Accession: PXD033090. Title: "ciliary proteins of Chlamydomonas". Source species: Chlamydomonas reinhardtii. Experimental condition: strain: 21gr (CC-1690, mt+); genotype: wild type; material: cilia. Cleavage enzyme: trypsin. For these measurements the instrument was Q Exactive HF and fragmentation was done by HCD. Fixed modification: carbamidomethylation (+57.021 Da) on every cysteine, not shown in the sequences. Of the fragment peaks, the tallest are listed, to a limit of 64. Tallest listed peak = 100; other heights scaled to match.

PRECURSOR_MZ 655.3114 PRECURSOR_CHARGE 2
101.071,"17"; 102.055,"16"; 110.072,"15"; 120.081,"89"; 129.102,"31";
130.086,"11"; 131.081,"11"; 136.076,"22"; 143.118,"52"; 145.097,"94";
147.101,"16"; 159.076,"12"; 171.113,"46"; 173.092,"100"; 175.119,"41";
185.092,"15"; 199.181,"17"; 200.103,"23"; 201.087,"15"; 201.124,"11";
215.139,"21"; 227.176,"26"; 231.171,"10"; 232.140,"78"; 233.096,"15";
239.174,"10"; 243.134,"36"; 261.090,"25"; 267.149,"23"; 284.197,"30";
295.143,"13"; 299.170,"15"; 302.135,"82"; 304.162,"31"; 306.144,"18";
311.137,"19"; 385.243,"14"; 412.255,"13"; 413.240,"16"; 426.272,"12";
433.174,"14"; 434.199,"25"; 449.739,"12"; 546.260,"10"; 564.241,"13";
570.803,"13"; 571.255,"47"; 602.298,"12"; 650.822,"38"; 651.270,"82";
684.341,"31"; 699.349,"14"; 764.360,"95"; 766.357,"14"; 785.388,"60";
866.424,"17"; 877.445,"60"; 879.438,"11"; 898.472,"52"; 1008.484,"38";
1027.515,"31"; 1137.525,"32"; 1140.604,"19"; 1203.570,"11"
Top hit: TAEMLLSMEER
Assignment confidence: firm
Competing matches: -
Modified residues: none | Monoisotopic mass: 1308.6054 Da | Bond coverage: 8 of 10 | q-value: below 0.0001 | Source protein: Radial spike protein 8 (RSP8, Q27YU6) | Measured neutral mass: 1308.608 Da | Order not fixed by the main ion series: T1-A2, M8-E9
Peak annotations: {"173.09": "b2", "764.36": "y6", "145.10": "a2", "302.14": "b3", "651.27": "y5", "877.45": "y7", "175.12": "y1", "1008.48": "y8", "1137.53": "y9", "304.16": "y2", "102.06": "imm(E)", "433.17": "b4", "564.24": "y4", "546.26": "b5"}
Apparently also in the isolation window: GILELTLHSDGR, 2+, precursor 655.86. Ions: b2 171.11, y2 232.14, b3 284.20, b4 413.24, y4 434.20, y5 571.26, y6 684.34, y7 785.39, y8 898.47, y9 1027.52, y10 1140.60